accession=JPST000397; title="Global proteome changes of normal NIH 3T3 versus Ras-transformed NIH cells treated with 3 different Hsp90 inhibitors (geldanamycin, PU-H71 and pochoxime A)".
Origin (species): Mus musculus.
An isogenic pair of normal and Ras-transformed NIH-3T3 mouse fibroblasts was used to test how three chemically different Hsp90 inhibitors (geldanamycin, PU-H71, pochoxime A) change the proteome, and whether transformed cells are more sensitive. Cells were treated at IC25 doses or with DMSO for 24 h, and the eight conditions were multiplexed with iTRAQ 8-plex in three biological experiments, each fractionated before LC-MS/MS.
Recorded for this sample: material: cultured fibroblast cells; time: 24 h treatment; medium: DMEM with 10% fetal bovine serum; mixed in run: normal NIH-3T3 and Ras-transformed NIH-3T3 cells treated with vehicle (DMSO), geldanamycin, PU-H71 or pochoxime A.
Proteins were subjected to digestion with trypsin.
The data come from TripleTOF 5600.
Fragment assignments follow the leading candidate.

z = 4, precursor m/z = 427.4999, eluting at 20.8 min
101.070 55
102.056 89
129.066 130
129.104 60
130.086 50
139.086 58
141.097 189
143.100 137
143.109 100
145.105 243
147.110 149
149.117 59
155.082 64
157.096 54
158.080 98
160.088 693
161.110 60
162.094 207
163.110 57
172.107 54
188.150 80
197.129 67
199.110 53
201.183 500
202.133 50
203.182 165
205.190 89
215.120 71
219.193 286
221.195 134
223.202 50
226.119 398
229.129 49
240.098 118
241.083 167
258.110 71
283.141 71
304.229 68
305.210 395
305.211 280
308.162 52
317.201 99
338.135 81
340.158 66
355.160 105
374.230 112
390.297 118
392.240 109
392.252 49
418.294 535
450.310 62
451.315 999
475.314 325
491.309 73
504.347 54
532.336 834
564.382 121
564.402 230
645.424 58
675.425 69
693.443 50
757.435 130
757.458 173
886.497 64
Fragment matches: 451.315 is y1, 564.402 is y2, 418.294 is b1, 475.314 is b2, 532.336 is b3, 757.458 is b5, 886.497 is b6, 675.425 is y3-NH3, 390.297 is a1, 504.347 is a3, 283.141 is internal GPQ, 340.158 is internal GGPQ, 355.160 is internal PQE, 101.070 is imm(Q), 102.056 is imm(E), 305.211 is tag ion
Interpretation: (itraq8)-LGGPQEEQIK(itraq8), very high
Mods: an iTRAQ 8-plex tag on the N-terminus and an iTRAQ 8-plex tag on K10
Chemical formula: C61[13C]14H127N19[15N]2O23
Precursor error: -7.0 ppm
Explained intensity: 39%
Cleavages seen: 7 of 9
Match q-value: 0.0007
Protein: Transaldolase (Taldo1, Q93092)
Position in protein: 72-81
Precursor neutral mass: 1705.970 Da
Residues the ladder does not order: P4-Q5, E7-Q8